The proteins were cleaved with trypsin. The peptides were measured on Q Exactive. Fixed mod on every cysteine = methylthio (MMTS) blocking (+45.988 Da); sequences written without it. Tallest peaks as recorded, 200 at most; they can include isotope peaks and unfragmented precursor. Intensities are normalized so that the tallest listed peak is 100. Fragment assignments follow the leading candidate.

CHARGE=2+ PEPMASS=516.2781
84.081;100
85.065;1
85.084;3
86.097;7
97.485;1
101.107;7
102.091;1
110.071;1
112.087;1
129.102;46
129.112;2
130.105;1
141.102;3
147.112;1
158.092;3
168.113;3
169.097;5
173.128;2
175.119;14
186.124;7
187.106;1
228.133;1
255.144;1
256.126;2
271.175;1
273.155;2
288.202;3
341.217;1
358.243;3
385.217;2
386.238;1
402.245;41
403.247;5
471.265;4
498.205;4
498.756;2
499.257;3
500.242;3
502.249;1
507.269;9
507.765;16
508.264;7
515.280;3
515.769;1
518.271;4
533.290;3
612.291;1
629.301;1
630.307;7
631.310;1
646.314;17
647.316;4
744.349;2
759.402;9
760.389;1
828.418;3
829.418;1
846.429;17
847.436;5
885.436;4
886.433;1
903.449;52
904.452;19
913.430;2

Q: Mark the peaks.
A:
imm. K-NH3 84.081
imm. K-NH3 isotope 85.084
imm. L/I 86.097
a(1) 101.107
imm. R-NH3 112.087
imm. R 129.112
y(1)-NH3 158.092
b(2)-H2O 168.113
b(2)-NH3 169.097
y(1) 175.119
b(2) 186.124
internal NI 228.133
b(3)-H2O 255.144
b(3)-NH3 256.126
y(2)-NH3 271.175
b(3) 273.155
y(2) 288.202
a(4) 358.243
y(3)-NH3 385.217
b(4) 386.238
y(3) 402.245
y(3) isotope 403.247
y(4)-H2O 499.257
y(4)-NH3 500.242
precursor-H2O^2 507.269
precursor-NH3^2 507.765
precursor-NH3^2 isotope 508.264
b(6)-H2O 612.291
b(6) 630.307
b(6) isotope 631.310
y(5) 646.314
y(5) isotope 647.316
b(7) 744.349
y(6) 759.402
y(7)-H2O 828.418
y(7)-H2O isotope 829.418
y(7) 846.429
y(7) isotope 847.436
y(8)-H2O 885.436
y(8)-H2O isotope 886.433
y(8) 903.449
y(8) isotope 904.452

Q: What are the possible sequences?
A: KGSLEN(deam)NIR (prob. 0.99)

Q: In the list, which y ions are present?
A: y1, y2, y3, y5, y6, y7 and y8.

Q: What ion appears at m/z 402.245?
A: The ion observed at m/z 402.245 is y(3). It represents the last 3 residues (NIR), charge 1+.

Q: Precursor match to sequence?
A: Referenced to the computed m/z of 516.2776, the error is +0.9 ppm.